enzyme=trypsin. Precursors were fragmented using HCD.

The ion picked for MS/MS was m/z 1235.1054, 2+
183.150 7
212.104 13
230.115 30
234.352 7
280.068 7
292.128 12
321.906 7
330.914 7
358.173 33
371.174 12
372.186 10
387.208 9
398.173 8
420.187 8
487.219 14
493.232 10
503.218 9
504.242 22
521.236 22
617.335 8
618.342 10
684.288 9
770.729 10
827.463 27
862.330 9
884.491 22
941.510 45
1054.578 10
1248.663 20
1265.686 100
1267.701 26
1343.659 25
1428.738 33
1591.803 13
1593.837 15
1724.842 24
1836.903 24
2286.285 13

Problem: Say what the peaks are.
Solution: 1265.686 -> y12, 941.510 -> y9, 358.173 -> b3, 1428.738 -> y13, 230.115 -> b2, 827.463 -> y7, 504.242 -> y4, 521.236 -> b4, 884.491 -> y8, 1248.663 -> y12-NH3, 487.219 -> y4-NH3, 212.104 -> b2-H2O, 1591.803 -> y14, 292.128 -> internal QY, 1054.578 -> y10, 372.186 -> y3-H2O, 503.218 -> b4-H2O, 617.335 -> y5, 420.187 -> internal QQY

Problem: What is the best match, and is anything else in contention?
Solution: TQQYIDEYYPNIGGPLLNQDK
How sure: 99%

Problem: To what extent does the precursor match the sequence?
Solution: The error is +4.2 ppm, given a calculated m/z of 1235.1003.

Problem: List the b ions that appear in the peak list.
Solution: b2, b3 and b4.